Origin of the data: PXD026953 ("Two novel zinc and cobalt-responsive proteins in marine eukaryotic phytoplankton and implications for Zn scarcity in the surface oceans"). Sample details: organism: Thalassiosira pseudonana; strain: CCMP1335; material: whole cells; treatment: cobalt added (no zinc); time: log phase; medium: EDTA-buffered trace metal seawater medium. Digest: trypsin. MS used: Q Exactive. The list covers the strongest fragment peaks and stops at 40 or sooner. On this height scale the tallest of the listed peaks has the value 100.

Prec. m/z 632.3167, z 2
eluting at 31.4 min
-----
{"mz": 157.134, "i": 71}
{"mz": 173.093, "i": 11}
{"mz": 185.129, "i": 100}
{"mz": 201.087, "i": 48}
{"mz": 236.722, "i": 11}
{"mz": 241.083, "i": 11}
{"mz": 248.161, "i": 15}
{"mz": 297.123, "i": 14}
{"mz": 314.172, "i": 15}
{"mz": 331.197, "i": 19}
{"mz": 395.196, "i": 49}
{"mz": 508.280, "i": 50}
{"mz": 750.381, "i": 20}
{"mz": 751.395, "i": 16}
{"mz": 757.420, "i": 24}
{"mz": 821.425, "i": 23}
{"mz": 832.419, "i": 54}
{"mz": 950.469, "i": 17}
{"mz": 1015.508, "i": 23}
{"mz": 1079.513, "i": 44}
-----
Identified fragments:
y2 +TK: 248.161
y3 +M[Oxidation]: 395.196
y4 +I: 508.280
y6 +NQ: 750.381
y7 +A: 821.425
y8 +E: 950.469
y9 +E: 1079.513
b2 +IA: 185.129
b3 +E: 314.172
y3-CH4SO: 331.197
y7-CH4SO: 757.420
y9-CH4SO: 1015.508
a2: 157.134
AE-CO internal: 173.093
AE internal: 201.087
Likeliest peptide: IAEEANQIM[Oxidation]TK (99%)
Mods: oxidation on M9 | Formula: C52H90N14O20S | Monoisotopic mass: 1262.6177 Da | Explained intensity: 83% | Backbone bonds with an ion: 7 of 10 | Protein: SSD domain-containing protein (THAPSDRAFT_21161, B8BTM9) | Location: 920-930 | Precursor neutral mass: 1262.619 Da | Residues the ladder does not order: I1-A2, N6-Q7, T10-K11